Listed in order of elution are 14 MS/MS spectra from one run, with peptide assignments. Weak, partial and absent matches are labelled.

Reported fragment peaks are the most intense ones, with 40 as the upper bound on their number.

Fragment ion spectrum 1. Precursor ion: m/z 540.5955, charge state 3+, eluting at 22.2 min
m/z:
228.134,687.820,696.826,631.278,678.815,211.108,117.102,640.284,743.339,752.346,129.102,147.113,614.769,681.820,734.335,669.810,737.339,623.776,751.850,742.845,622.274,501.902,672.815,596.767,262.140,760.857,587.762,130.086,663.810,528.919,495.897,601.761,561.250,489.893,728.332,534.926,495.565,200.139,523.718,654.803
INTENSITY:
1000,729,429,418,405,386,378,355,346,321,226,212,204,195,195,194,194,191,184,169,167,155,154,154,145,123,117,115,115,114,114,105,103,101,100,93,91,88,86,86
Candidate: VQISAGHDREQLDK with an aluminium ion in place of three protons (+23.958 Da); the site is not settled [0.90]
Annotation: 147.113 [y(1)], 262.140 [y(2)], 561.250 [y(9)(2+)], 596.767 [y(10)(2+)], 640.284 [y(11)(2+)], 696.826 [y(12)(2+)], 760.857 [y(13)(2+)], 228.134 [b(2)], 737.339 [b(13)(2+)], 129.102 [y(1)-18], 130.086 [y(1)-17], 587.762 [y(10)-18(2+)], 631.278 [y(11)-18(2+)], 687.820 [y(12)-18(2+)], 751.850 [y(13)-18(2+)], 752.346 [y(13)-17(2+)], 211.108 [b(2)-17], 614.769 [b(11)-17(2+)], 728.332 [b(13)-18(2+)], 200.139 [a(2)]

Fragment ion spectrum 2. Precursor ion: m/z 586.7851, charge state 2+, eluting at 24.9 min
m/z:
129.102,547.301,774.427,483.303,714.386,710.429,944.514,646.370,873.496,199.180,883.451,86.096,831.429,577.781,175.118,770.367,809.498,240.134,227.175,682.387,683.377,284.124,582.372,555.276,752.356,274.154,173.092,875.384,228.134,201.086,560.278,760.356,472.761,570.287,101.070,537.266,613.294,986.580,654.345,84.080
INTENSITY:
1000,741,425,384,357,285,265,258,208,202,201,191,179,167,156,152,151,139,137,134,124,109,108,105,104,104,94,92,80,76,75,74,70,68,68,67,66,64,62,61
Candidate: (+27.99)-LRDAEAENAR [0.25]
Annotation: 175.118 [y(1)], 560.278 [y(5)], 760.356 [y(7)], 875.384 [y(8)], 613.294 [b(5)], 577.781 [precursor-18(2+)], 86.096 [immonium L/I]

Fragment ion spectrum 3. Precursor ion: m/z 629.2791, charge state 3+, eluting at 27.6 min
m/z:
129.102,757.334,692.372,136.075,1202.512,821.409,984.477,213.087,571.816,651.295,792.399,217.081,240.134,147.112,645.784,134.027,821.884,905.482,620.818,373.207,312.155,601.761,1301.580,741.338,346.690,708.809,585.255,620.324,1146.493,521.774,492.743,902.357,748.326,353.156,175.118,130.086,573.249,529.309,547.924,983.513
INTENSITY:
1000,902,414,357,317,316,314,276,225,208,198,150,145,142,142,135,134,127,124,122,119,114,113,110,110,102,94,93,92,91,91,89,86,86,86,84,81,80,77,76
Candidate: unassigned

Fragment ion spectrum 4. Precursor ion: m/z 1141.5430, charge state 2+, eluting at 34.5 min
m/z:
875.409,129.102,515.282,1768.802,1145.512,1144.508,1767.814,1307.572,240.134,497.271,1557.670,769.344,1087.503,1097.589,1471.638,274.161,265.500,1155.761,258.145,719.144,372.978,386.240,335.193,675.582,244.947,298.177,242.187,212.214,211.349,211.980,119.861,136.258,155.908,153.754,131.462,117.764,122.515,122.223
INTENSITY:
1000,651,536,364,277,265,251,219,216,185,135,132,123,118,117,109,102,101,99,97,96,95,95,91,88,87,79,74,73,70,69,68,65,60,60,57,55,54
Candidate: GSIKEPLSYYGPDPNGEE(+14.02)TSK [0.20] / GSIKEPLSYYGPDPNGE(+14.02)ETSK [0.20]
The site of the modification is ambiguous.
Annotation, taking the likeliest candidate: 335.193 [y(3)], 875.409 [y(8)], 1144.508 [y(11)], 1307.572 [y(12)], 1557.670 [y(14)], 1767.814 [y(16)], 258.145 [b(3)], 386.240 [b(4)], 515.282 [b(5)], 129.102 [y(1)-18], 240.134 [b(3)-18], 497.271 [b(5)-18], 242.187 [IK internal], 298.177 [PLS internal], 1145.512 [y(11)+i]

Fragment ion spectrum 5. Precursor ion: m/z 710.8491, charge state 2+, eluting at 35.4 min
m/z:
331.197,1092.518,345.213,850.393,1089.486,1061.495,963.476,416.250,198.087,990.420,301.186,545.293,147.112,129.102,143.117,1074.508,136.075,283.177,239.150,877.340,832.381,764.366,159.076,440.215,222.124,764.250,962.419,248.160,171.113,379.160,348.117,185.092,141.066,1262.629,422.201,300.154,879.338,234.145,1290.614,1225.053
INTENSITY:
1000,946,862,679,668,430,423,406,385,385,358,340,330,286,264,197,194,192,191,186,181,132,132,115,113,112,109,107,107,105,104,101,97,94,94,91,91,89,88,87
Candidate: GTGIELSW(+31.99)EAPTK [0.45] / GTGIEISW(+31.99)EAPTK [0.45]
Mass alone cannot separate the I and L versions.
Annotation, taking the likeliest candidate: 147.112 [y(1)], 248.160 [y(2)], 345.213 [y(3)], 416.250 [y(4)], 545.293 [y(5)], 850.393 [y(7)], 963.476 [y(8)], 1092.518 [y(9)], 1262.629 [y(11)], 159.076 [b(2)], 129.102 [y(1)-18], 832.381 [y(7)-18], 1074.508 [y(9)-18], 141.066 [b(2)-18], 198.087 [b(3)-18], 440.215 [b(5)-18], 143.117 [GI-28 internal], 171.113 [GI internal], 300.154 [GIE internal], 348.117 [W(+31.99)E internal]

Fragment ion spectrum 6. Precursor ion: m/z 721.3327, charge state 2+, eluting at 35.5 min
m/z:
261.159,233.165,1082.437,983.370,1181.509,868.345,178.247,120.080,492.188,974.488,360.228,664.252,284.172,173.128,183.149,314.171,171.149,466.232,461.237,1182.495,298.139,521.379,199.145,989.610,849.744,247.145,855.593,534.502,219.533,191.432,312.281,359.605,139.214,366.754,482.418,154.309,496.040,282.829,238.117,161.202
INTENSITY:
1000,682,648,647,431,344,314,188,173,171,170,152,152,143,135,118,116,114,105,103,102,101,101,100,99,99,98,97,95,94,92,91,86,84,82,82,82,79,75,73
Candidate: LFVVDGFC(+119.00)GTHK [0.85]
Annotation: 284.172 [y(2)], 664.252 [y(5)], 868.345 [y(7)], 983.370 [y(8)], 492.188 [y(8)(2+)], 1082.437 [y(9)], 1181.509 [y(10)], 261.159 [b(2)], 360.228 [b(3)], 233.165 [a(2)], 171.149 [VV-28 internal], 199.145 [VV internal], 247.145 [FV internal], 314.171 [VVD internal], 461.237 [FVVD internal], 120.080 [immonium F]

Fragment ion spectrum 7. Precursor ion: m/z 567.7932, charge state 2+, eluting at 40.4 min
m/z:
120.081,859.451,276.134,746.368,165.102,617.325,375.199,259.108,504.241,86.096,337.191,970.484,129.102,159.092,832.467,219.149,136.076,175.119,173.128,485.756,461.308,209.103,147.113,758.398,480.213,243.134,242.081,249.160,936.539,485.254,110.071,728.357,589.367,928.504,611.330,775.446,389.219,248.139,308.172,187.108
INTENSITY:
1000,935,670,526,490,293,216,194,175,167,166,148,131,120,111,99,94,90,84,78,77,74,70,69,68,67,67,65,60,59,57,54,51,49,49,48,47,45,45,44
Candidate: FQIEIEGE(+14.02)R [0.85]
Annotation: 175.119 [y(1)], 375.199 [y(3)], 504.241 [y(4)], 617.325 [y(5)], 746.368 [y(6)], 859.451 [y(7)], 276.134 [b(2)], 389.219 [b(3)], 728.357 [y(6)-18], 970.484 [y(8)-17], 485.254 [y(8)-18(2+)], 259.108 [b(2)-17], 248.139 [a(2)], 243.134 [IE internal], 86.096 [immonium L/I], 120.081 [immonium F]

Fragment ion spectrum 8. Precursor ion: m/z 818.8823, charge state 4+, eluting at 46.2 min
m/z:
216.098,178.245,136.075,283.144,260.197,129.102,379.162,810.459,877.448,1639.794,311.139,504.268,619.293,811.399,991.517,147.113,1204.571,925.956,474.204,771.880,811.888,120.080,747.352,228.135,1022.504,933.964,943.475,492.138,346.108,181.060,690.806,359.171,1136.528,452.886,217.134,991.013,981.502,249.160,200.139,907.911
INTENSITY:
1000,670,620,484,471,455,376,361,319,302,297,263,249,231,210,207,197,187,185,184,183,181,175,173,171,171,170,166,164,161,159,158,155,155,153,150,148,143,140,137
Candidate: SQYFYIDNDM(+15.99)INIPFNYQDKKN(+0.98)EDIK [0.85]
Annotation: 147.113 [y(1)], 260.197 [y(2)], 504.268 [y(4)], 619.293 [y(5)], 771.880 [y(12)(2+)], 1639.794 [y(13)], 933.964 [y(15)(2+)], 216.098 [b(2)], 379.162 [b(3)], 129.102 [y(1)-18], 811.399 [y(13)-18(2+)], 811.888 [y(13)-17(2+)], 981.502 [y(16)-18(2+)], 200.139 [IN-28 internal], 228.135 [IN internal], 283.144 [YF-28 internal], 311.139 [YF internal], 359.171 [PFN internal], 474.204 [YFY internal], 492.138 [DNDM(+15.99) internal], 120.080 [immonium F], 136.075 [immonium Y]

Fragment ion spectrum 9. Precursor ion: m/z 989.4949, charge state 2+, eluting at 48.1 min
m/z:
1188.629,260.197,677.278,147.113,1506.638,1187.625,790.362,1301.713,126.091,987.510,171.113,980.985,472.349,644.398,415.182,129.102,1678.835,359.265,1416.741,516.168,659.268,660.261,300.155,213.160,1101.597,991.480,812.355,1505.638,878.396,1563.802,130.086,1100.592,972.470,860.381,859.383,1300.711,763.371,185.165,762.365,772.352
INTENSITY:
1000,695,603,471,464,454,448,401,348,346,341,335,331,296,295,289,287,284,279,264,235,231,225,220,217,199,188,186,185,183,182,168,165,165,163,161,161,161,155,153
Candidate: (+43.01)-KEDFDISINNDGDLVIK [0.65]
Annotation: 147.113 [y(1)], 260.197 [y(2)], 359.265 [y(3)], 472.349 [y(4)], 644.398 [y(6)], 987.510 [y(9)], 1100.592 [y(10)], 1187.625 [y(11)], 1300.711 [y(12)], 878.396 [b(7)], 991.480 [b(8)], 1506.638 [b(13)], 129.102 [y(1)-18], 130.086 [y(1)-17], 660.261 [b(5)-18], 860.381 [b(7)-18], 980.985 [precursor-17(2+)], 185.165 [LV-28 internal], 213.160 [LV internal], 1101.597 [y(10)+i]

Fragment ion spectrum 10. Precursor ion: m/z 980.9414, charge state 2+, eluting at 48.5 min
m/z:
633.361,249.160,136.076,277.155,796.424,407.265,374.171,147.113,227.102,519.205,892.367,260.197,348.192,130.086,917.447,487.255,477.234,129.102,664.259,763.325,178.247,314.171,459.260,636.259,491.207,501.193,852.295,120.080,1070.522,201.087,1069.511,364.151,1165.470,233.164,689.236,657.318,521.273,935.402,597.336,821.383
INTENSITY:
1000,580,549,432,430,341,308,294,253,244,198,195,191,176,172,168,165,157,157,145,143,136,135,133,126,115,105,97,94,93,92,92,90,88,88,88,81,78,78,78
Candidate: YLAEYVESADYPEFIK with an aluminium ion in place of three protons (+23.958 Da) (unlocalised) [0.90]
Annotation: 147.113 [y(1)], 260.197 [y(2)], 407.265 [y(3)], 633.361 [y(5)], 796.424 [y(6)], 1069.511 [y(9)], 277.155 [b(2)], 348.192 [b(3)], 501.193 [b(4)], 664.259 [b(5)], 763.325 [b(6)], 892.367 [b(7)], 1165.470 [b(10)], 129.102 [y(1)-18], 130.086 [y(1)-17], 249.160 [a(2)], 636.259 [a(5)], 227.102 [PE internal], 374.171 [PEF internal], 487.255 [PEFI internal], 120.080 [immonium F], 136.076 [immonium Y], 1070.522 [y(9)+i]

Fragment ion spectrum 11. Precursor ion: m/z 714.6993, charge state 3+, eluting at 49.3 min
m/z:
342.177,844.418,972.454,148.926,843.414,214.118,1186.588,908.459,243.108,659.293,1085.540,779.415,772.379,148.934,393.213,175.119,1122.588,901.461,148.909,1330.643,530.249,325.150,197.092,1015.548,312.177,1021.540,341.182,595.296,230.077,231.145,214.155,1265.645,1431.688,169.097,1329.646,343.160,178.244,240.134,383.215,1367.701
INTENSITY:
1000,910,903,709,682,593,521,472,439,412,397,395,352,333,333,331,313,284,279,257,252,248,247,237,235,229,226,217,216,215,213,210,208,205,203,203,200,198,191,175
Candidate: none found

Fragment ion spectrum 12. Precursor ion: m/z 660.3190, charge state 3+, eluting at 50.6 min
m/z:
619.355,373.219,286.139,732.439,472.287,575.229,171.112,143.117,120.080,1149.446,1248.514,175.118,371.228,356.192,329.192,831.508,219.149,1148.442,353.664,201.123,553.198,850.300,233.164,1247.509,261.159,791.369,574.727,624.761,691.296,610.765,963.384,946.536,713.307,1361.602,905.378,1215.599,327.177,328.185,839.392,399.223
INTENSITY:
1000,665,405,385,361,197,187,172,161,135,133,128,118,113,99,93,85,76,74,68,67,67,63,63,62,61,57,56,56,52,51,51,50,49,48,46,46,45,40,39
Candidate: VADIPLQNEDVLFVPTR and an iron(III) ion in place of three protons (+52.911 Da), position not fixed by the fragments [0.90]
Annotation: 175.118 [y(1)], 373.219 [y(3)], 472.287 [y(4)], 619.355 [y(5)], 732.439 [y(6)], 831.508 [y(7)], 946.536 [y(8)], 171.112 [b(2)], 286.139 [b(3)], 399.223 [b(4)], 1148.442 [b(10)], 1247.509 [b(11)], 356.192 [y(3)-17], 143.117 [a(2)], 371.228 [a(4)], 233.164 [LF-28 internal], 261.159 [LF internal], 328.185 [DVL internal], 120.080 [immonium F]

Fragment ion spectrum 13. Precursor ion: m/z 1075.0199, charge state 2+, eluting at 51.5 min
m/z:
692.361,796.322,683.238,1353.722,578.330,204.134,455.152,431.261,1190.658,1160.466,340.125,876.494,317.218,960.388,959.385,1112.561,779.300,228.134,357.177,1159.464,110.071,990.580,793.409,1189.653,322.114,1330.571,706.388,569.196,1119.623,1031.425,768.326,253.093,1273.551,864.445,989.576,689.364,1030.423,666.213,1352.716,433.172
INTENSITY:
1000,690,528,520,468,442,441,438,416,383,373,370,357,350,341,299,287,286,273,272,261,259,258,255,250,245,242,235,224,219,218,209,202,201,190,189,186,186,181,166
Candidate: LNEYANSMITFATPGDYIK isolated at M+1 [0.80] / LNEYADSMITFATPGDYIK [0.10]
Another sequence also explains some of the peaks.
Annotation, taking the likeliest candidate: 692.361 [y(6)], 793.409 [y(7)], 864.445 [y(8)], 1112.561 [y(10)], 228.134 [b(2)], 357.177 [b(3)]

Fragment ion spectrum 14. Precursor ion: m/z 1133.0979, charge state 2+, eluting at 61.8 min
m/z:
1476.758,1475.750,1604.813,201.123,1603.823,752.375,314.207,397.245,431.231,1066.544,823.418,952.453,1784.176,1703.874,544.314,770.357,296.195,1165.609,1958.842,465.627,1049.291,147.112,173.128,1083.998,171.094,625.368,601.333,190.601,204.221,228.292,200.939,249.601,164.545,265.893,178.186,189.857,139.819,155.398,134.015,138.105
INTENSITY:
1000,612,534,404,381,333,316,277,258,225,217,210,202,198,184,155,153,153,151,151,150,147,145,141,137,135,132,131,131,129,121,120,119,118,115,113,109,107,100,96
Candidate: unassigned

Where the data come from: The specimen is from Prevotella intermedia ATCC 25611 = DSM 20706. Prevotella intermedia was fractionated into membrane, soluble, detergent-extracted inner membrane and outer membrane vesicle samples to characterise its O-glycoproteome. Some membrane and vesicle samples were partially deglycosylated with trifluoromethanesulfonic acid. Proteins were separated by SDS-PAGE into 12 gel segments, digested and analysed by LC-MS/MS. Conditions of this sample: strain: ATCC 25611. Enzymatic digestion was performed using trypsin. Mass spectrometer used: Orbitrap Fusion Lumos.